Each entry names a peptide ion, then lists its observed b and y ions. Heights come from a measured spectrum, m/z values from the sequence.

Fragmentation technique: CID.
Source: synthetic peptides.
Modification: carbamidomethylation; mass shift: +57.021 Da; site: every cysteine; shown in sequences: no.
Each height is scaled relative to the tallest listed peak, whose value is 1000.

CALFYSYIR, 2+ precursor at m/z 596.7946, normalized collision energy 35
175.1190|20 y1+
232.0750|210 b2+
288.2030|50 y2+
345.1591|750 b3+
424.7187|10 y6++
451.2664|110 y3+
481.2607|30 y7++
492.2275|210 b4+
538.2984|340 y4+
655.2908|100 b5+
701.3617|810 y5+
742.3229|40 b6+
848.4301|1000 y6+
905.3862|20 b7+
961.5142|630 y7+
1018.4703|40 b8+
1032.5513|20 y8+

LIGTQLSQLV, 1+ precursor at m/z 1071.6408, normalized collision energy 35
513.3031|80 b5+
559.3450|20 y5+
626.3872|120 b6+
687.4036|30 y6+
713.4192|80 b7+
788.4512|50 y7+
841.4778|550 b8+
845.4727|90 y8+
954.5618|1000 b9+
958.5568|10 y9+

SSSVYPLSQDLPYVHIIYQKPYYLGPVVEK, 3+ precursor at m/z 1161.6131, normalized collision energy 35
524.2351|10 b5+
628.3665|20 y6+
741.4505|10 y7+
792.4271|10 y13++
848.9691|10 y14++
905.5111|10 y15++
974.0406|50 y16++
1064.4895|10 b10+
1105.1064|10 y18++
1164.6299|40 y10+
1210.1748|140 y20++
1267.6884|110 y21++
1292.7249|30 y11+
1331.7177|60 y22++
1375.2336|170 y23++
1420.7834|10 y12+
1431.7756|60 y24++
1480.3020|1000 y25++
1561.8337|150 y26++
1583.8468|20 y13+
1668.8632|10 b29++
1696.9309|20 y14+
1698.3999|20 y29++

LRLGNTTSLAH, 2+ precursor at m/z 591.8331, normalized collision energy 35
227.1139|90 y2+
270.1924|20 b2+
340.1979|20 y3+
427.2299|40 y4+
514.2984|10 b10++
528.2776|30 y5+
554.3409|20 b5+
629.3253|10 y6+
655.3886|20 b6+
756.4363|40 b7+
800.3897|20 y8+
843.4683|70 b8+
913.4738|60 y9+
956.5524|270 b9+
1027.5895|1000 b10+

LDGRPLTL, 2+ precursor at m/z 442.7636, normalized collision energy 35
132.1019|88 y1+
229.1183|386 b2+
233.1496|316 y2+
286.1397|18 b3+
326.6925|18 b6++
377.2163|947 b7++
386.2216|35 y7++
539.2936|18 b5+
599.3875|18 y5+
652.3777|386 b6+
656.4090|1000 y6+
753.4254|438 b7+
771.4359|368 y7+

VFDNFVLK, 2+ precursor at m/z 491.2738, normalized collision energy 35
147.1128|20 y1+
247.1441|220 b2+
260.1969|40 y2+
359.2653|20 y3+
362.1711|40 b3+
441.7396|80 y7++
476.2140|40 b4+
506.3337|20 y4+
620.3766|70 y5+
623.2824|20 b5+
722.3508|20 b6+
735.4036|1000 y6+
835.4349|20 b7+
882.4720|190 y7+

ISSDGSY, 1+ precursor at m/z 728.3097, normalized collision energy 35
269.1132|250 y2+
288.1554|18 b3+
326.1347|71 y3+
403.1823|661 b4+
441.1616|125 y4+
460.2038|322 b5+
528.1936|661 y5+
547.2358|1000 b6+
615.2256|268 y6+

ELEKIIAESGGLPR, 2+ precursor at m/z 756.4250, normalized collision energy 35
272.1717|80 y2+
372.1765|50 b3+
385.2558|30 y3+
399.2420|30 b7++
442.2773|50 y4+
499.2987|120 y5+
500.2715|100 b4+
570.8404|190 y11++
586.3307|310 y6+
613.3555|250 b5+
635.3617|160 y12++
669.3692|20 b13++
691.9037|210 y13++
715.3734|230 y7+
726.4396|180 b6+
786.4105|510 y8+
797.4767|80 b7+
899.4945|1000 y9+
926.5193|90 b8+
1012.5786|500 y10+
1013.5513|240 b9+
1070.5729|40 b10+
1127.5942|30 b11+
1140.6736|60 y11+
1240.6783|100 b12+
1269.7162|20 y12+
1337.7311|30 b13+
1382.8002|30 y13+

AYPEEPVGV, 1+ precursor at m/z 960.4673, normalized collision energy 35
371.2289|300 y4+
500.2715|40 y5+
590.2457|130 b5+
687.2985|20 b6+
726.3668|1000 y7+
786.3668|200 b7+
843.3883|220 b8+
889.4302|20 y8+